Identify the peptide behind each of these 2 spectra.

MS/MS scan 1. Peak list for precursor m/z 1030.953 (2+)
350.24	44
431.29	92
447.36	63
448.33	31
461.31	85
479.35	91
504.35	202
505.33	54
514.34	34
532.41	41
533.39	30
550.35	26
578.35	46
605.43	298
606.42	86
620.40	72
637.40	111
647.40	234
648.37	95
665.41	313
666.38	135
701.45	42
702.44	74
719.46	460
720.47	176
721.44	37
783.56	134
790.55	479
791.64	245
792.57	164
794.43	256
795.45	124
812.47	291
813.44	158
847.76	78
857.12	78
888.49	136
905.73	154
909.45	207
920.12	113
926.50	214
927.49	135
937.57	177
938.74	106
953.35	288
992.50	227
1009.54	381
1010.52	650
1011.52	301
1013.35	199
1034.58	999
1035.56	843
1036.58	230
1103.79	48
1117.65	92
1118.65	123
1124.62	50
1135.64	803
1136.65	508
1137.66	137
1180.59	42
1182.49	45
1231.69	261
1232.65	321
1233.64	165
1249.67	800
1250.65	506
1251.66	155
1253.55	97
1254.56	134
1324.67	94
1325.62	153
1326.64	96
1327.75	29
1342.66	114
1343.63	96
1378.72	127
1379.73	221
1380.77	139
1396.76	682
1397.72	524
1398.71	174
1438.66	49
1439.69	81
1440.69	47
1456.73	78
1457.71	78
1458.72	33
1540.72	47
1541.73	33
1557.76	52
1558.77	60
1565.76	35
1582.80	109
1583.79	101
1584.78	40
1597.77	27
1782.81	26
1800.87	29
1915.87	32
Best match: SFDEWFNTPFANTGGQDK, 99%
PTMs: none
Calculated monoisotopic mass: 2059.8912 Da
Labelled peaks: 350.24 is b3; 447.36 is y4; 461.31 is b4-H2O; 479.35 is b4; 504.35 is y5; 505.33 is y5+i; 605.43 is y6; 606.42 is y6+i; 637.40 is a5; 647.40 is b5-H2O; 648.37 is b5-H2O+i; 665.41 is b5; 666.38 is b5+i; 701.45 is y7-H2O; 702.44 is y7-NH3; 719.46 is y7; 720.47 is y7+i; 790.55 is y8; 791.64 is y8+i; 794.43 is b6-H2O; 795.45 is b6-H2O+i; 812.47 is b6; 813.44 is b6+i; 909.45 is b7-NH3; 926.50 is b7; 927.49 is b7+i; 937.57 is y9; 938.74 is y9+i; 1009.54 is b8-H2O; 1010.52 is b8-NH3; 1011.52 is b8-NH3+i; 1034.58 is y10; 1117.65 is y11-H2O; 1118.65 is y11-NH3; 1124.62 is b9; 1135.64 is y11; 1136.65 is y11+i; 1231.69 is y12-H2O; 1232.65 is y12-NH3; 1233.64 is y12-NH3+i; 1249.67 is y12; 1250.65 is y12+i; 1253.55 is b10-H2O; 1254.56 is b10-NH3; 1324.67 is b11-H2O; 1325.62 is b11-NH3; 1326.64 is b11-NH3+i; 1342.66 is b11; 1343.63 is b11+i; 1378.72 is y13-H2O; 1379.73 is y13-NH3; 1380.77 is y13-NH3+i; 1396.76 is y13; 1397.72 is y13+i; 1438.66 is b12-H2O; 1439.69 is b12-NH3; 1440.69 is b12-NH3+i; 1456.73 is b12; 1457.71 is b12+i; 1540.72 is b13-NH3; 1541.73 is b13-NH3+i; 1557.76 is b13; 1558.77 is b13+i; 1565.76 is y14-NH3; 1582.80 is y14; 1583.79 is y14+i; 1597.77 is b14-NH3; 1782.81 is b16-NH3

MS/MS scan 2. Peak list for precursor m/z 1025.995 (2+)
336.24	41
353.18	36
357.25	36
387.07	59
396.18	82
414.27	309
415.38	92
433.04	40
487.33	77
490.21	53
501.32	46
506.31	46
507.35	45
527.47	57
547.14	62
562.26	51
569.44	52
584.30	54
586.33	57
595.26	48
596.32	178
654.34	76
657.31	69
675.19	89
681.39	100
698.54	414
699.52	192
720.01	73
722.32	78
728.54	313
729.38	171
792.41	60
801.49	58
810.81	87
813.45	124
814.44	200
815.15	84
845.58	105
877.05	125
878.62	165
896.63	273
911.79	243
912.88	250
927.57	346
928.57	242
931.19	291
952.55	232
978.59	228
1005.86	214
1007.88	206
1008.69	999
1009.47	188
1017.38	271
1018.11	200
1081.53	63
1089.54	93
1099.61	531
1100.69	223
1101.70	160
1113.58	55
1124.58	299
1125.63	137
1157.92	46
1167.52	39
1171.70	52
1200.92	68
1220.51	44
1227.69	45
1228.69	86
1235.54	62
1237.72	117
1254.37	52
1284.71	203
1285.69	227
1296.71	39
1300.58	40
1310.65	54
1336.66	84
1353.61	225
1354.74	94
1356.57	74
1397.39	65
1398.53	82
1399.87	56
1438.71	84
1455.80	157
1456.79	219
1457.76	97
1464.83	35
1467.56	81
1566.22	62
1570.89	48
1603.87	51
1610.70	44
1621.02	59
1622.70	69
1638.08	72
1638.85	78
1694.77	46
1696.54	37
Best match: FLYGDGNGKGDNDNGLGPLK, 99%
PTMs: none
Calculated monoisotopic mass: 2049.9756 Da
Labelled peaks: 357.25 is y3; 414.27 is y4; 415.38 is y4+i; 527.47 is y5; 584.30 is y6; 596.32 is b5; 681.39 is y7-NH3; 698.54 is y7; 699.52 is y7+i; 728.54 is y15^2; 813.45 is y8; 814.44 is y17^2; 927.57 is y9; 928.57 is y9+i; 952.55 is b9; 1017.38 is p-H2O^2; 1081.53 is y11-H2O; 1099.61 is y11; 1100.69 is y11+i; 1124.58 is b11; 1125.63 is b11+i; 1220.51 is b12-H2O; 1227.69 is y12; 1284.71 is y13; 1336.66 is b13-NH3; 1353.61 is b13; 1354.74 is b13+i; 1438.71 is y15-NH3; 1455.80 is y15; 1467.56 is b14; 1570.89 is y16; 1694.77 is b17

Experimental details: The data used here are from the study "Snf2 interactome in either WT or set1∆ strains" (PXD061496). Sample from Saccharomyces cerevisiae. The study asks whether the histone H3K4 methyltransferase complex SET1C/COMPASS interacts with and methylates the SWI/SNF remodeler subunit Snf2 in vivo. GFP-tagged Snf2 was affinity-purified with GFP nanobodies from wild-type and set1 deletion yeast strains (three biological replicates each, plus untagged controls), and co-purifying proteins and modifications were identified by LC-MS/MS. Conditions of this sample: material: Snf2-GFP affinity purification; extract: GFP nanobody pull-down, in-gel trypsin digest. Cleavage enzyme: trypsin. Instrument = Orbitrap Fusion. Fragment tolerance: 0.5 m/z.